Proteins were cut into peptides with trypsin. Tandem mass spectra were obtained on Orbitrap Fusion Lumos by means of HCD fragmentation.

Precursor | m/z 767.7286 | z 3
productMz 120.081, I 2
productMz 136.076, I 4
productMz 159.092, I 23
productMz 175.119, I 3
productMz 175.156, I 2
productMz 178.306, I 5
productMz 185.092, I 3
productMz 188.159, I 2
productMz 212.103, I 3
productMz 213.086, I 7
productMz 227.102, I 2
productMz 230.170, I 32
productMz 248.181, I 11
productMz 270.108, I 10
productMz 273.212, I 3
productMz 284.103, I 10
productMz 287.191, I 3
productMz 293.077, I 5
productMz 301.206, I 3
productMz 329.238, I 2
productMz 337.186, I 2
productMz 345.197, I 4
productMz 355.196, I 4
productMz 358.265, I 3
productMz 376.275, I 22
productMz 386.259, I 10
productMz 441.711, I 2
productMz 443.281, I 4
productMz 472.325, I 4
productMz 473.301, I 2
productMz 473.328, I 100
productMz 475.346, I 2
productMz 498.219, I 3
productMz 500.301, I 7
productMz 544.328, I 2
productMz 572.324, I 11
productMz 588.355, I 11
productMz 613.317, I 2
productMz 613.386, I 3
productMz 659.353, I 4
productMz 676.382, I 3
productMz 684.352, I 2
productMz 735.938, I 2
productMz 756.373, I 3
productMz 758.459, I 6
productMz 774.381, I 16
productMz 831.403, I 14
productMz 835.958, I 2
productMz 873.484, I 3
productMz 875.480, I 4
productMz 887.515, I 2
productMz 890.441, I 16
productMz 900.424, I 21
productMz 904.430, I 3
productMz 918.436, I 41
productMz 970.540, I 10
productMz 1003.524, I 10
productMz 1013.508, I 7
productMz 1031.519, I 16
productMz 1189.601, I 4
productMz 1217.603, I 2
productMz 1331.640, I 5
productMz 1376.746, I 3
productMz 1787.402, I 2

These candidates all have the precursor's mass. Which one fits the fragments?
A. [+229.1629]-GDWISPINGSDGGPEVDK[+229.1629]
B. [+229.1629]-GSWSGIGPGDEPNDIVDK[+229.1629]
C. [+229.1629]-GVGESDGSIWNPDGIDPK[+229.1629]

It is C, [+229.1629]-GVGESDGSIWNPDGIDPK[+229.1629].

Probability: 99%
Fragment matches: 159.09: imm W, 185.09: int(PD-CO), 212.10: int(NP), 213.09: int(PD), 230.17: cleaved tag, 270.11: int(PDG), 287.19: b1, 358.27: a2, 376.28: y1, 386.26: b2, 443.28: b3, 473.33: y2, 498.22: int(PDGID), 544.33: a4, 572.32: b4, 588.36: y3, 659.35: b5, 756.37: b6-H2O, 758.46: y5, 774.38: b6, 831.40: b7, 873.48: y6, 890.44: a8, 900.42: b8-H2O, 918.44: b8, 970.54: y7, 1003.52: a9, 1013.51: b9-H2O, 1031.52: b9, 1189.60: a10, 1217.60: b10, 1331.64: b11